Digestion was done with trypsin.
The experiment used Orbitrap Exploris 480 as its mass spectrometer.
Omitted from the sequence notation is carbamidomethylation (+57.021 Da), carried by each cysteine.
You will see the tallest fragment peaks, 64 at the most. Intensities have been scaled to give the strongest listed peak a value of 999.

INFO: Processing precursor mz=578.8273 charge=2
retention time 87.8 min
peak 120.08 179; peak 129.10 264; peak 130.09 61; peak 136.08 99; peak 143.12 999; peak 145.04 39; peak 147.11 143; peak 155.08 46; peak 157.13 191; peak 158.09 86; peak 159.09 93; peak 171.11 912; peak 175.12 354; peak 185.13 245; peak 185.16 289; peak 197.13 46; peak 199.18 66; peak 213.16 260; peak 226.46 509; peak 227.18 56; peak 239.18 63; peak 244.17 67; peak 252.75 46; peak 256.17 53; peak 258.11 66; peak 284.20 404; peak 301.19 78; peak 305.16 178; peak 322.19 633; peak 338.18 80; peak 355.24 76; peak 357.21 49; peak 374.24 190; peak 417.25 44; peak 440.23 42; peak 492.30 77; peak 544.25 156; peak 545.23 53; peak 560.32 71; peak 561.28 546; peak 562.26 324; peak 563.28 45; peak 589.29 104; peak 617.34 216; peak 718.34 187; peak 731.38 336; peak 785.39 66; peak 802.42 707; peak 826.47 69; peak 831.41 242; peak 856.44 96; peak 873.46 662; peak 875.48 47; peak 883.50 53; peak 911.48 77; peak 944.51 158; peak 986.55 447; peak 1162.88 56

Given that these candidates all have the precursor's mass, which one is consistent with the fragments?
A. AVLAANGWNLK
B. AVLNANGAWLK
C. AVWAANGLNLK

Which one? A, AVLAANGWNLK. Tally of matched b and y ions: 11 for A, 5 for B and 4 for C.

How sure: 99%
Identified fragments: 129.10 = y1-H2O, 130.09 = y1-NH3, 143.12 = a2, 147.11 = y1, 157.13 = LA-CO internal, 159.09 = imm W, 171.11 = b2, 185.13 = LA internal, 185.16 = VL-CO internal, 213.16 = VL internal, 256.17 = LAA internal, 284.20 = b3, 355.24 = b4, 357.21 = y3-NH3, 374.24 = y3, 560.32 = y4, 617.34 = y5, 731.38 = y6, 785.39 = y7-NH3, 802.42 = y7, 873.46 = y8, 986.55 = y9